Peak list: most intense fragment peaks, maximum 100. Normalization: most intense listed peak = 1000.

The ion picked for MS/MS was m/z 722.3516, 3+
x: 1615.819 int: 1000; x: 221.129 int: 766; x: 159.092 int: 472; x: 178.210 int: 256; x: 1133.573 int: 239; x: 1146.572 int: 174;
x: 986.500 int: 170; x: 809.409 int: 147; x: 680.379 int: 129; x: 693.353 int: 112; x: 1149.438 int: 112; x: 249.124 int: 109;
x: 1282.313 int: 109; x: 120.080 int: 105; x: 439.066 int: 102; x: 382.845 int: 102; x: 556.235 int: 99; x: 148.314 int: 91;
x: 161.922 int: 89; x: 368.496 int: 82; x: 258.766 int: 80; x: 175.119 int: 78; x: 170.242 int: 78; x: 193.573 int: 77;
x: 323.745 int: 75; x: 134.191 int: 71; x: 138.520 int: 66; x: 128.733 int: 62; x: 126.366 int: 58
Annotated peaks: 175.119 = y1, 693.353 = y7, 986.500 = y10, 1133.573 = y11, 1615.819 = y16, 249.124 = b2, 221.129 = a2, 120.080 = Imm-F, 159.092 = Imm-W
Best candidate: TFWDPSANLFGHVGTTTASR [90%]
Modified residues: none; Mass error: -0.4 ppm; Share of listed intensity explained: 60%; Bond coverage: 6 of 19; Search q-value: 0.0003; Neutral mass: 2164.033 Da

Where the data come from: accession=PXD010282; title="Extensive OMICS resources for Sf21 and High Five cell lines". The study's record names Spodoptera frugiperda and Trichoplusia ni. Conditions of this sample: strain: High Five; material: cells; extract: tryptic peptides, high pH reversed-phase prefractionated; method: MaxQuant Andromeda peak list, HCD FTMS. Digested with trypsin. Fragments with a clear isotope pattern were recalculated as singly charged ions.